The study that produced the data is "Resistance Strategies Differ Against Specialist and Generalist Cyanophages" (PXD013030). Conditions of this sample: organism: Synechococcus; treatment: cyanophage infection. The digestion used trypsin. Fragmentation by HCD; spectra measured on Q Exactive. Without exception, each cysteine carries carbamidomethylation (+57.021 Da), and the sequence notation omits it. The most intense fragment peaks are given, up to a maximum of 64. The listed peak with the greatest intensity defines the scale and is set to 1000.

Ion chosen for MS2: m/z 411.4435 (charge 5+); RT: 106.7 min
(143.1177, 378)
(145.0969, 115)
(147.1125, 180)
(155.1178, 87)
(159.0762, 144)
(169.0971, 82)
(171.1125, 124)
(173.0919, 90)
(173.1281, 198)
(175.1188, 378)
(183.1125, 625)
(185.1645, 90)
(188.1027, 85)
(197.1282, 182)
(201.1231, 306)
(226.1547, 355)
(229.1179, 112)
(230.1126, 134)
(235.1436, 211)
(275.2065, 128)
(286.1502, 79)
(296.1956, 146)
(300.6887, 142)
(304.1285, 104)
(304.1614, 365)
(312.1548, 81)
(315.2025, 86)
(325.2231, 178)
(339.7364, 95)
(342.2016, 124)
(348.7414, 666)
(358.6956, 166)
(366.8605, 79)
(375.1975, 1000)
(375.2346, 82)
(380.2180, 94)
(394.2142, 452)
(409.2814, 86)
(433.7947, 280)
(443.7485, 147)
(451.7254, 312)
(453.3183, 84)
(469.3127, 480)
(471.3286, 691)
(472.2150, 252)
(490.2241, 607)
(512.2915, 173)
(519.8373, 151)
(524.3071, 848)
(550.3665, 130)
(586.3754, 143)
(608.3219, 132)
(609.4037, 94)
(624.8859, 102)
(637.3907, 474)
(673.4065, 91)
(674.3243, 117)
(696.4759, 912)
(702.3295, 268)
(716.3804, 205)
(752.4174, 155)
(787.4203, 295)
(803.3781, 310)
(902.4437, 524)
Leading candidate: VTKEESIDLTAGIPKPVKK
Estimated confidence: 99%
Could also be: none in contention
Mods: none
Chemical formula: C92H161N23O29
Matched intensity: 52%
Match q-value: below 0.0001
Precursor neutral mass: 2052.181 Da
Matched peaks: 147.11 = y(1), 275.21 = y(2), 471.33 = y(4), 696.48 = y(6), 348.74 = y(6)^2+, 433.79 = y(8)^2+, 469.31 = y(9)^2+, 519.84 = y(10)^2+, 201.12 = b(2), 787.42 = b(7), 394.21 = b(7)^2+, 902.44 = b(8), 451.73 = b(8)^2+, 453.32 = y(4)-H2O, 624.89 = y(12)-H2O^2+, 183.11 = b(2)-H2O, 173.13 = a(2), 143.12 = internal GI-CO, 145.10 = internal TA-CO, 171.11 = internal GI, 173.09 = internal TA, 197.13 = internal PV, 226.15 = internal PK, 229.12 = internal ID, 230.11 = internal TAG, 325.22 = internal KPV, 342.20 = internal IDL, 550.37 = internal PKPVK